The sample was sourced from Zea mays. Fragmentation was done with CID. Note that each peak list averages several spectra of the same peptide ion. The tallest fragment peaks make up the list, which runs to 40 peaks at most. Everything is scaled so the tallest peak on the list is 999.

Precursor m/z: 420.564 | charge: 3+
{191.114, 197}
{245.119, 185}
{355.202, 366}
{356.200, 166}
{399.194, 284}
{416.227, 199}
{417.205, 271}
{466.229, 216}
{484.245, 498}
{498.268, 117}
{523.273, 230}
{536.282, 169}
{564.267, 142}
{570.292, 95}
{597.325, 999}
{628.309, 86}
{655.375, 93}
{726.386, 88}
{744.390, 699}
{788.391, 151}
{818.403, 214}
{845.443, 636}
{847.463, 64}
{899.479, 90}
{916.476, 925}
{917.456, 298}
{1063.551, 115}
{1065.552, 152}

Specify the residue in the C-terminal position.
Lysine, K.

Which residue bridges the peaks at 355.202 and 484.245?
It works out to 129.043, which fits glutamate (E) (residue mass 129.043).

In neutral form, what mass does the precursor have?
1258.670 Da, i.e. (m/z − 1.00728) × 3.

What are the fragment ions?
355.202 is y3+; 484.245 is y4+; 597.325 is y5+; 744.390 is y6+; 845.443 is y7+; 916.476 is y8+; 1063.551 is y9+; 466.229 is y4-H2O+; 726.386 is y6-H2O+; 523.273 is y9-H2O++; 498.268 is b5-H2O+; 417.205 is PFAT internal; 564.267 is PFATF internal; 356.200 is y3+ isotope

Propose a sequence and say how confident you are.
{"VPFATFLEHAK": "confident"}

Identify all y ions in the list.
y3, y4, y5, y6, y7, y8 and y9.

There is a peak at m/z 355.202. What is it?
The m/z 355.202 peak is y3+, meaning the last 3 residues (HAK), charge 1+.

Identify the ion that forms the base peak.
The ion at m/z 597.325 is y5+, corresponding to the last 5 residues (LEHAK), charge 1+.